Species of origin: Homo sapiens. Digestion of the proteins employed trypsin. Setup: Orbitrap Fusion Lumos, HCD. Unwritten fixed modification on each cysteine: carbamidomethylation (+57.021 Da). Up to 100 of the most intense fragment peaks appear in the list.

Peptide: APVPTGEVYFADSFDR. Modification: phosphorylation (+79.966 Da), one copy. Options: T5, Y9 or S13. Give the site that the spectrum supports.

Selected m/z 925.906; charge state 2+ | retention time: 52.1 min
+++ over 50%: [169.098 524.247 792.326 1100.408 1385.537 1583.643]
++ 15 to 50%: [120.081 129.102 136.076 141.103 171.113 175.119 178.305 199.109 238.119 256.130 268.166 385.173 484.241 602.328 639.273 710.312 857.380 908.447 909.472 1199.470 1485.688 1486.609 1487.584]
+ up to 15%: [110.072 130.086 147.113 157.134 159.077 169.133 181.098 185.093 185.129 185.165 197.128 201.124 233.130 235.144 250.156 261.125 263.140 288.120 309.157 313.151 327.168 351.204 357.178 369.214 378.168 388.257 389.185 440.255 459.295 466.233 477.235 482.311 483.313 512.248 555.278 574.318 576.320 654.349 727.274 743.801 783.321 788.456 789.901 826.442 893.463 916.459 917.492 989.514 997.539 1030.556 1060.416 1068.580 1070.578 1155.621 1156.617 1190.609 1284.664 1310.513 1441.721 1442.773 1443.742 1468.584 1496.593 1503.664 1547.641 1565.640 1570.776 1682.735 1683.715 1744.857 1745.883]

Ion evidence (y8+ at 1100.408, y9+ at 1199.470 and y11+ at 1385.537) fits Y9, not T5. On the basis of y4+ at 524.247, y6+ at 710.312 and y7+ at 857.380, the site that fits is Y9, not S13. The site is Y9, that is, APVPTGEVY[Phospho]FADSFDR.

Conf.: 99%
Assigned peaks: 120.081 is imm(F); 136.076 is imm(Y); 141.103 is a2+; 159.077 is TG internal; 169.098 is b2+; 169.133 is PV-CO internal; 171.113 is PT-CO internal; 175.119 is y1+; 181.098 is PT-H2O internal; 197.128 is PV internal; 199.109 is PT internal; 238.119 is PTG-H2O internal; 250.156 is b3-H2O+; 256.130 is PTG internal; 268.166 is b3+; 288.120 is TGE internal; 385.173 is PTGE internal; 484.241 is PTGEV internal; 524.247 is y4+; 639.273 is y5+; 710.312 is y6+; 727.274 is PTGEVY[Phospho] internal; 743.801 is y12++; 783.321 is y13-H2O++; 792.326 is y13++; 857.380 is y7+; 1100.408 is y8+; 1199.470 is y9+; 1310.513 is y10-H2O+; 1385.537 is y11+; 1468.584 is y12-H2O+; 1565.640 is y13-H2O+; 1583.643 is y13+